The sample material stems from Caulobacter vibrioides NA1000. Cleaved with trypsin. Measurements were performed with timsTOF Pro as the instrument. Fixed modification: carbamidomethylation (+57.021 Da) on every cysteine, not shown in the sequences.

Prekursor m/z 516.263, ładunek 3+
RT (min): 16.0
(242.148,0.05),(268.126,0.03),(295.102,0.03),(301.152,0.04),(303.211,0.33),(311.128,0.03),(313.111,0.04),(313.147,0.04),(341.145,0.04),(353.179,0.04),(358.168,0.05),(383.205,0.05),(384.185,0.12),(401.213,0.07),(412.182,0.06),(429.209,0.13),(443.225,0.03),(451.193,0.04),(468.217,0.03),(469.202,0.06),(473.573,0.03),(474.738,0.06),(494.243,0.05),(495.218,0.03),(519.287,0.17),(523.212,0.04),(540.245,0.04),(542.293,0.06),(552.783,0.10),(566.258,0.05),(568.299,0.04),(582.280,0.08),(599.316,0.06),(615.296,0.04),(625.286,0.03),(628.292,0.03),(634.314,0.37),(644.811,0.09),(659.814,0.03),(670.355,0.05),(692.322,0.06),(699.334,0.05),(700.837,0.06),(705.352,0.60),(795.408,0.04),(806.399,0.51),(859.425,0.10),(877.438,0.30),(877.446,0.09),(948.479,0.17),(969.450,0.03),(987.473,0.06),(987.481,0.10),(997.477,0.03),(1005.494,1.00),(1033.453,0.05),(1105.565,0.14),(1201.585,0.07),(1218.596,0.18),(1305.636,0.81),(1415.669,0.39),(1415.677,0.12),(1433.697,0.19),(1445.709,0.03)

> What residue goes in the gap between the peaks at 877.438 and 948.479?
Gap 71.041: alanine (A), residue mass 71.037.

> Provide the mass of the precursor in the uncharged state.
1545.767 Da, from (m/z − 1.00728) × 3.

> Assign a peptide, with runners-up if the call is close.
IQSNVGAATADTDKR (high)

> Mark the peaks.
242.148 is b2 | 301.152 is internal SNV | 303.211 is y2 | 353.179 is y6++ | 401.213 is y3-NH3 | 429.209 is internal QSNV | 443.225 is b4 | 474.738 is y9++ | 494.243 is y10-H2O++ | 519.287 is y4 | 542.293 is b5 | 552.783 is y11++ | 582.280 is b6-NH3 | 599.316 is b6 | 634.314 is y5 | 644.811 is y13-NH3++ | 670.355 is b7 | 705.352 is y6 | 806.399 is y7 | 859.425 is y8-H2O | 877.438 is y8 | 948.479 is y9 | 987.481 is y10-H2O | 1005.494 is y10 | 1201.585 is y12-NH3 | 1218.596 is y12 | 1305.636 is y13 | 1415.677 is y14-H2O | 1433.697 is y14

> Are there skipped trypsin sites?
Uncut after K14; total 1.